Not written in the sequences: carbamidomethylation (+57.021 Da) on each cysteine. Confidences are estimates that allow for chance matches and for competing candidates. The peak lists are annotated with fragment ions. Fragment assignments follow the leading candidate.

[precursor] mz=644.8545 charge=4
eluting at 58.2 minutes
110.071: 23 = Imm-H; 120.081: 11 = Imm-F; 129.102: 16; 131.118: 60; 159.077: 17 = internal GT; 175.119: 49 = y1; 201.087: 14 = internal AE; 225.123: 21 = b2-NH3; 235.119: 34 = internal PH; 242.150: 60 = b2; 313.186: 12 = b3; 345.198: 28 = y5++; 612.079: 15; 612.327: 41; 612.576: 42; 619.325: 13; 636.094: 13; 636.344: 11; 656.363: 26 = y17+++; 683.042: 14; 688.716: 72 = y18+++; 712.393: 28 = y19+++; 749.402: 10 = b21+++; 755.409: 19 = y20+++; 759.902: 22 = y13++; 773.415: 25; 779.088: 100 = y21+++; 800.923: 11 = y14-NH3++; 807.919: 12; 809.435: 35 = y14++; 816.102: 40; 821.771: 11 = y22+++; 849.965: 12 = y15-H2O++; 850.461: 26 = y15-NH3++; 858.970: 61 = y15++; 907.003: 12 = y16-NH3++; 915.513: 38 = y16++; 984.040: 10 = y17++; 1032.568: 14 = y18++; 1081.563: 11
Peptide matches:
#1 LQAEAPHIVVGTPGRVFDMLNRR 0.99
Chemical formula: C113H186N36O31S
Calculated mass: 2575.3805 Da
Backbone bonds with an ion: 13 of 22
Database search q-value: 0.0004
Residues whose order the peaks leave open: G11-D18, M19-N21

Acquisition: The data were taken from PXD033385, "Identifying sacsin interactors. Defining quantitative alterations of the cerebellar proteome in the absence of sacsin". Organisms in this study: Homo sapiens and Mus musculus. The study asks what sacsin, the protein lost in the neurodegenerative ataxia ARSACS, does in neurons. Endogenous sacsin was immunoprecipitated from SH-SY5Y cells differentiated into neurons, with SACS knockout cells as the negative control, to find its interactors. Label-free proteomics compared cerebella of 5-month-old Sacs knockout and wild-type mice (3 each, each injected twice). Digestion enzyme: trypsin. The fragmentation method was HCD.